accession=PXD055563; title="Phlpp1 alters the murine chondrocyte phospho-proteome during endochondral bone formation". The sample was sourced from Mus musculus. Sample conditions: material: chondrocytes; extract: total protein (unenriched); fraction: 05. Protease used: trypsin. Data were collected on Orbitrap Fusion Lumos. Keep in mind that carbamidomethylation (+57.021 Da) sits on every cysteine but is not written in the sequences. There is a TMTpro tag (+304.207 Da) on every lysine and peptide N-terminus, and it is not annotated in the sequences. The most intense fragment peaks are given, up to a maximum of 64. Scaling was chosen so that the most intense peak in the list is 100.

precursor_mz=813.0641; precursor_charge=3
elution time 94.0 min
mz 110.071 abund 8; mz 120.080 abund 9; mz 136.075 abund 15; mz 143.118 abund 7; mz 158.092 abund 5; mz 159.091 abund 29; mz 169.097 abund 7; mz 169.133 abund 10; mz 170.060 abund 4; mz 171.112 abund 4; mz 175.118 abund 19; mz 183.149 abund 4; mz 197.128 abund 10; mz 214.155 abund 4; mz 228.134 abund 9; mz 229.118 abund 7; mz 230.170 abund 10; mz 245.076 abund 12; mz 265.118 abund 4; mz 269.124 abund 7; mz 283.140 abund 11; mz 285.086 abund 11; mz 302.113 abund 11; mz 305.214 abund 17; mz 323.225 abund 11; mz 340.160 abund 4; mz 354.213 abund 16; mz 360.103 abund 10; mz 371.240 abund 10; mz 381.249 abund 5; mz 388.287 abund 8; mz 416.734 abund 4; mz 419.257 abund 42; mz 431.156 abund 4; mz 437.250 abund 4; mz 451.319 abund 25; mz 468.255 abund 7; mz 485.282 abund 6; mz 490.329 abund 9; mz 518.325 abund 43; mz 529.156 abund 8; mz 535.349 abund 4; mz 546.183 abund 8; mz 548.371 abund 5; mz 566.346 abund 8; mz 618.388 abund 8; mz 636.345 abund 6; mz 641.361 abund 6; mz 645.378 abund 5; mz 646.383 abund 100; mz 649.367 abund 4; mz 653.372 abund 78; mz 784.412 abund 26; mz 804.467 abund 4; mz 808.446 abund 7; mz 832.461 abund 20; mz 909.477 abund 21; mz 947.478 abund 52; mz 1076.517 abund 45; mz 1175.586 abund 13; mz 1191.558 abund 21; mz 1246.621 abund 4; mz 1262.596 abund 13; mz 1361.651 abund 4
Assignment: NVQWDEDAVEYMPANPVR
Chance of being right: 99%
Formula: C101[13C]7H162N26[15N]2O34S
Monoisotopic mass: 2436.1704 Da
Precursor mass error: +0.0 ppm
Explained intensity: 69%
Bonds covered: 12 of 17
Fragment ions:
ion	m/z
imm(Y)	136.08
int. AV-CO	143.12
y1-NH3	158.09
imm(W)	159.09
int. PA	169.10
int. PV-CO	169.13
int. AV	171.11
y1	175.12
int. PV	197.13
int. VQ	228.13
int. VE	229.12
int. DE	245.08
int. PAN	283.14
int. WD	302.11
tag ion	305.21
y3-NH3	354.21
int. DED	360.10
y3	371.24
b1	419.26
int. WDE	431.16
y4-NH3	468.26
y4	485.28
a2	490.33
b2	518.33
int. WDED	546.18
a3	618.39
y6-NH3	636.35
b3	646.38
y6	653.37
y7	784.41
a4	804.47
b4	832.46
y10	1175.59
b7	1191.56
y11	1246.62
b8	1262.60
b9	1361.65